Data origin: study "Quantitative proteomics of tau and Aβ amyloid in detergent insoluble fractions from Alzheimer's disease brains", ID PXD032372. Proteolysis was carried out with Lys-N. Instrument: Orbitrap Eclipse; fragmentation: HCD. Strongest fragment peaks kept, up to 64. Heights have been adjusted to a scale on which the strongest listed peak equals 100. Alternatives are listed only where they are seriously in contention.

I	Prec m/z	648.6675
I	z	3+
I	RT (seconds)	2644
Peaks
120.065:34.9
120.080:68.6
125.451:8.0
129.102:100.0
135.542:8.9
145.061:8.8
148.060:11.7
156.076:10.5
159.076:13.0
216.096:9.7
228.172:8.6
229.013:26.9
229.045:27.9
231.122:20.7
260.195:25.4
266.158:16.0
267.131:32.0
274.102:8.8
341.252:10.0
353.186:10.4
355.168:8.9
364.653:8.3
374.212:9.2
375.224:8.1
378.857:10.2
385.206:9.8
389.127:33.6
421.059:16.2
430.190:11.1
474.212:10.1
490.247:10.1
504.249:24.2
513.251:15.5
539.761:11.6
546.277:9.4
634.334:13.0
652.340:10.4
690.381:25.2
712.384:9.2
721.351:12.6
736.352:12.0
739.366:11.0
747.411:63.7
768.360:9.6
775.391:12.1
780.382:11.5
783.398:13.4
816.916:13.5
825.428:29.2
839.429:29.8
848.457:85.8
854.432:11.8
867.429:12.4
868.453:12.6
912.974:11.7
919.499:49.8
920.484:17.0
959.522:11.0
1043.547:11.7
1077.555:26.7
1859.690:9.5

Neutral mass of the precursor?
By the relation M = (m/z − 1.00728) × 3, M is 1942.981 Da.

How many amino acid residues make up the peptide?
19 residues.

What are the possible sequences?
KHSLDASQGTATGPRGIFT
Confidence: very strong

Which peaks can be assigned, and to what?
848.457: y8
120.080: imm F
747.411: y7
919.499: y9
120.065: y1
267.131: y2
839.429: b17++
1077.555: y11
690.381: y6
504.249: b10-H2O++
266.158: b2
513.251: b10++
159.076: int. AS
634.334: b6-H2O
721.351: b7-H2O
867.429: b8
912.974: b18++
539.761: b11-H2O++
739.366: b7
652.340: b6
353.186: b3
216.096: int. SQ
374.212: y7++
274.102: int. DAS

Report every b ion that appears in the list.
b2, b3, b6, b7, b8, b10, b17 and b18.